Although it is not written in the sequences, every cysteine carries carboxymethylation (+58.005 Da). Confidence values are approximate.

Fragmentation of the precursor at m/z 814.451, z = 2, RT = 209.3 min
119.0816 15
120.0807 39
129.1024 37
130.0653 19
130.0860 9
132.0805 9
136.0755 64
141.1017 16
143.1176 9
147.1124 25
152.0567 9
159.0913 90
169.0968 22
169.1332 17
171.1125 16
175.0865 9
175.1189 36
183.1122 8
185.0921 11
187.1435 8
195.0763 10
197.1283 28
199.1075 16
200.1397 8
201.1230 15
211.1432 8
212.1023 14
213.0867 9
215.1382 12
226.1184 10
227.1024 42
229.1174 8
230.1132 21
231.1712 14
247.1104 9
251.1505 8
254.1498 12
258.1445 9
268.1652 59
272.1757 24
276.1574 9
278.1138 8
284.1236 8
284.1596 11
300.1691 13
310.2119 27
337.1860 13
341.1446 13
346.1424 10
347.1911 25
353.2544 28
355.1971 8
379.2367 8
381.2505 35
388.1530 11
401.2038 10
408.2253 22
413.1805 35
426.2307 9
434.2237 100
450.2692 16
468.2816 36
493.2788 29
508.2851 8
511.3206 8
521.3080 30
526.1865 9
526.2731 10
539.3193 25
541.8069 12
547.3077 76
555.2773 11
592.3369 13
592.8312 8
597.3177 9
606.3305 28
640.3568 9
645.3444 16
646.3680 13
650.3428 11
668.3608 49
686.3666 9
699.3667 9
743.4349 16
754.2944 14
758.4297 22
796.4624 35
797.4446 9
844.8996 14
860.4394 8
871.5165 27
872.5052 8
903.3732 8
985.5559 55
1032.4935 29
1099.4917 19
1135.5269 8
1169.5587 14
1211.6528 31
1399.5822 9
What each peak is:
| m/z | ion |
|---|---|
| 231.1712 | y2 |
| 171.1125 | b2 |
| 508.2851 | b5 |
| 645.3444 | b6 |
| 758.4297 | b7 |
| 871.5165 | b8 |
| 985.5559 | b9 |
| 493.2788 | b9++ |
| 541.8069 | b10++ |
| 1211.6528 | b11 |
| 606.3305 | b11++ |
| 699.3667 | b12++ |
| 597.3177 | b11-H2O++ |
| 143.1176 | a2 |
| 159.0913 | imm W |
Peptide call: AVVHTHLLNPEWLV
Estimated probability: 0.99
Formula: C77H118N20O19 | Share of listed intensity explained: 19% | Bonds covered: 9 of 13 | Observed mass: 1626.887 Da | Cleavage: one end was not made by the enzyme | Residues whose order the peaks leave open: A1-V2, V3-T5, L13-V14

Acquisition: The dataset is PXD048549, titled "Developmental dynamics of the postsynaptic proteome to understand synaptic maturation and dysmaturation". The study's record names Callithrix jacchus and Mus musculus. Conditions of this sample: health: normal; time: adult; extract: postsynaptic density fraction. The protease here was trypsin. Peptides were fragmented with HCD and the spectra were recorded on Q Exactive HF-X.